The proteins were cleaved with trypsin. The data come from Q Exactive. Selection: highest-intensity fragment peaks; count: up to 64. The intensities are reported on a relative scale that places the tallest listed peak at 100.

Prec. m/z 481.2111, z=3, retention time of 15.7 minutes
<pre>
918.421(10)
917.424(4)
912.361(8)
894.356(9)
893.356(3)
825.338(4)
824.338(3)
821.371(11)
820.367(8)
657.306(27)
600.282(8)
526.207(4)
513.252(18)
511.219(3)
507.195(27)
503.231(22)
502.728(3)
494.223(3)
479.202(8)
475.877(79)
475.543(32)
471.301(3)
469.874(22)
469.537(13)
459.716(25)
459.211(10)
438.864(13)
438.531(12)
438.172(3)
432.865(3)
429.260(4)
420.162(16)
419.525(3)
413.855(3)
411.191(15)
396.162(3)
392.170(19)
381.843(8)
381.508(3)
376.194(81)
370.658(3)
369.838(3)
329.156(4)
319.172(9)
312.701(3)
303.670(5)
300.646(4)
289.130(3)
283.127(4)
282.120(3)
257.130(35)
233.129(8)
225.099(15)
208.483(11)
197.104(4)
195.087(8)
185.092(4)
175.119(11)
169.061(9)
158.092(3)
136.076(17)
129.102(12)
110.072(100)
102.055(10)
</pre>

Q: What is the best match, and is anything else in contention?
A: EGGGHSPYGSHGGSR (prob. 99%)

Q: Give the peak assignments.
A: 175.119 = y1 +R, 319.172 = y3 +GS, 376.194 = y4 +G, 513.252 = y5 +H, 257.130 = y5 2+, 600.282 = y6 +S, 300.646 = y6 2+, 657.306 = y7 +G, 329.156 = y7 2+, 820.367 = y8 +Y, 917.424 = y9 +P, 459.211 = y9 2+, 502.728 = y10 2+ +S, 438.172 = b5, 158.092 = y1-NH3, 494.223 = y10-NH3 2+, 169.061 = b2-H2O, 420.162 = b5-H2O, 507.195 = b6-H2O, 824.338 = b9-H2O, 102.055 = a1, 185.092 = internal SP, 195.087 = internal GH, 197.104 = internal HS-CO, 225.099 = internal HS, 282.120 = internal GHS, 110.072 = immonium H, 136.076 = immonium Y